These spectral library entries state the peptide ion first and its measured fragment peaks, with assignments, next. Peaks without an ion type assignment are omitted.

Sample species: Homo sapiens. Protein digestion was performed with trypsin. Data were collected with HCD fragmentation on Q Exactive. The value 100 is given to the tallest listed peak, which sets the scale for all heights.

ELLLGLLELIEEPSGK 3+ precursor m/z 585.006
129.10 [85] "y1-H2O"
130.09 [23] "y1-NH3"
147.11 [44] "y1"
187.11 [24] "y2-NH3"
204.14 [26] "y2"
215.14 [64] "a2"
243.13 [68] "b2"
284.20 [28] "LLG internal"
356.22 [18] "b3"
370.21 [18] "y4-H2O"
388.22 [100] "y4"
499.25 [23] "y5-H2O"
508.31 [23] "b5-H2O"
517.26 [22] "y5"
526.32 [37] "b5"
628.29 [18] "y6-H2O"
639.41 [27] "b6"
646.30 [66] "y6"
759.38 [48] "y7"
872.48 [23] "y8"
ID confidence: 99%